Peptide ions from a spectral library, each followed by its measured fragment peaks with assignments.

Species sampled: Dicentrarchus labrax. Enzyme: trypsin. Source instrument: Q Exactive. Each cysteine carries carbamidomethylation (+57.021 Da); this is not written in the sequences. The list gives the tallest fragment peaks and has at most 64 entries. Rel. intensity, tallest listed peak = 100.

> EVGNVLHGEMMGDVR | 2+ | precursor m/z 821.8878
129.102 65
133.689 11
136.076 13
144.086 11
144.567 13
147.113 13
151.181 11
175.119 19 y1
201.124 26 a2
207.831 10
265.025 11
274.187 100 y2
276.590 11
283.117 12
283.341 12
283.356 13
400.181 15 b4
410.971 14
442.736 18
446.242 30
451.267 23
481.241 29 b5-18
516.347 12
612.886 13
708.314 14 y6
894.379 37 y8
1031.439 58 y9
1069.545 25
1144.523 29 y10
1154.327 13
1413.695 16
1617.386 15
Estimated confidence: near certain

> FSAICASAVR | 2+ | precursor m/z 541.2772
84.045 6
84.081 13
86.097 52 L/I immonium
87.056 4
88.040 5
101.071 7
102.055 4
104.053 4
110.072 14
120.081 100 F immonium
129.102 18
130.086 5
131.118 3
133.043 8 C(cam) immonium
136.076 8
141.102 3
143.118 10 int. AV-28
147.113 8
157.134 22
159.077 3 int. SA
159.092 4
159.113 6
161.092 4
162.091 7
171.113 6 int. AV
173.092 3
175.119 12 y1
186.124 4
187.108 3
197.129 3
204.135 5
207.113 26 a2
215.139 4
217.097 45 b2-18
219.149 12
223.156 5
229.451 3
232.075 3 int. CA
235.108 13 b2
241.135 3
247.144 3
249.123 3
283.343 3
288.118 3
288.134 49 b3-18
306.144 10 b3
332.166 5 y6^2+
345.225 3 y3
375.165 3
388.706 3 y7^2+
391.234 7
402.235 16
432.256 15 y4
442.243 4
442.735 3
456.291 3
503.293 26 y5
645.361 4
663.324 67 y6
776.409 18 y7
835.453 6
847.443 13 y8
912.469 4
934.474 9 y9
Estimated confidence: near certain

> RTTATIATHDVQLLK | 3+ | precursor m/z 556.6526
115.087 6
120.081 10
127.087 9
129.102 53 y1-18
130.086 28 y1-17
136.076 43
138.055 6
147.113 34 y1
158.093 8
158.100 34
175.119 27
185.129 6
185.165 18
193.097 11
203.121 100
205.117 8
213.160 6
219.116 16
228.134 7
231.116 30
251.102 43
258.144 7
260.196 11 y2
272.124 9
302.153 11
343.162 9 int. DVQ
375.235 7
432.219 20
441.209 6
456.245 7 int. DVQL
489.279 11
513.278 7 b5-18
522.303 8
531.289 47 b5
534.774 35 b10^2+
570.313 6
584.309 14 b11^2+
602.362 18
614.325 8
616.380 8 a6
632.324 8
644.371 13 b6
648.340 29 b12^2+
650.291 6
662.327 14
678.322 14
687.417 6 a7
701.429 17
715.415 17 b7
745.364 15
747.356 6
751.340 17
772.468 13
809.365 12
816.399 66
834.382 48
843.503 11
852.493 8 y7
864.409 9
880.400 50
898.374 12
915.474 8
953.532 8
979.470 6
Estimated confidence: near certain

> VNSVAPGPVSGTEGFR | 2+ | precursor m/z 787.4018
155.082 4 int. PG
159.113 2 int. SV-28
169.097 2 int. AP
169.134 4
171.113 4 int. VA
175.119 4 y1
184.072 3 int. NS-18
187.108 5 int. SV
197.092 3 b2-17
202.082 5 int. NS
214.119 15 b2
240.134 3 int. SVA-18
255.145 3
258.145 5 int. SVA
283.140 28 b3-18
284.125 2 b3-17
285.156 2
301.151 24 b3
311.135 4
323.208 4
327.167 3
329.145 2
337.187 2
351.203 3 int. PGPV
354.178 10
354.213 2
355.161 4
355.198 5 int. SVAP
364.197 3
372.188 16 int. NSVA
379.209 6 y3
382.208 7 b4-18
390.098 2
426.235 3
453.246 5 b5-18
471.255 3 b5
475.241 4 y9^2+
552.278 10 y11^2+
587.796 3 y12^2+
600.310 2
604.320 9
666.319 4 y6
691.318 2
706.800 2
709.812 2
715.354 3
715.807 9
724.318 17
732.379 3
753.352 14 y7
762.357 3
843.414 3
860.439 2
891.396 2
931.472 7
949.474 9 y9
1005.443 6
1006.500 10 y10
1030.543 4
1086.530 4 y11-17
1103.548 100 y11
1174.585 20 y12
1273.655 3 y13
1360.683 2 y14
Estimated confidence: near certain

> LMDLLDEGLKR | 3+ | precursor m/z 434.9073
98.985 2
102.055 3 E immonium
104.053 11 M immonium
110.072 25
112.087 2 R-17 immonium
120.081 5
124.112 8
129.102 6
141.102 6
155.118 2
156.102 5
158.093 2 y1-17
169.134 70
173.129 3
175.119 20 y1
183.113 8
184.097 3
195.088 3
197.129 2
199.071 4
199.180 7
201.069 3
201.123 100
217.082 2
217.137 28 a2
219.080 2
229.118 29
245.132 4 b2
247.075 15
251.150 2
286.187 2 y2-17
289.133 2
292.679 4 y5-18^2+
301.685 2 y5^2+
303.214 4 y2
304.166 2
306.159 3
342.202 2 int. DLL
359.199 4 y6^2+
360.158 11 b3
373.692 15
405.229 3
415.739 8 y7^2+
416.298 2 y3
421.219 4
472.283 4 y8^2+
473.319 18 y4
473.749 2
521.289 2
529.265 8
529.800 5 y9^2+
538.273 3
552.296 5
584.352 2 y5-18
595.317 4 y10^2+
602.362 29 y5
609.317 35
699.375 4 y6-18
700.367 3 y6-17
717.388 48 y6
746.375 12
830.472 26 y7
943.555 3 y8
1058.584 3 y9
Estimated confidence: near certain